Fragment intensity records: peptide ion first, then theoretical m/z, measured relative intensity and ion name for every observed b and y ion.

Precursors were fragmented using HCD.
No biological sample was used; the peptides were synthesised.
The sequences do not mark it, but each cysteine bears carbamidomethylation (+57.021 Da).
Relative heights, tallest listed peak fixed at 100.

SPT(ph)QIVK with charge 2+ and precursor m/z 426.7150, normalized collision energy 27
1. 147.113: 54% y1
2. 185.092: 22% b2
3. 244.166: 4% y4++
4. 246.181: 16% y2
5. 359.265: 7% y3
6. 366.106: 3% b3
7. 383.199: 100% y6++
8. 487.324: 24% y4
9. 494.165: 8% b4
10. 607.249: 13% b5
11. 668.338: 4% y5
12. 706.317: 5% b6
13. 765.391: 2% y6

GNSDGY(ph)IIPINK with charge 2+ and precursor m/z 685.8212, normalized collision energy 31
1. 147.113: 4% y1
2. 172.072: 10% b2
3. 259.104: 3% b3
4. 261.156: 23% y2
5. 374.131: 2% b4
6. 374.240: 4% y3
7. 471.293: 100% y4
8. 499.260: 1% y8++
9. 584.377: 10% y5
10. 600.289: 3% y10++
11. 674.182: 4% b6
12. 697.461: 7% y6
13. 787.266: 5% b7
14. 900.350: 2% b8
15. 940.490: 3% y7
16. 997.512: 11% y8
17. 1112.539: 6% y9
18. 1199.571: 3% y10

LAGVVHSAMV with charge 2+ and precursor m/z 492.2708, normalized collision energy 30
1. 118.086: 34% y1
2. 185.128: 68% b2
3. 242.150: 15% b3
4. 249.127: 18% y2
5. 544.255: 24% y5
6. 643.323: 16% y6
7. 735.415: 37% b8
8. 799.413: 100% y8
9. 866.455: 27% b9
10. 870.450: 54% y9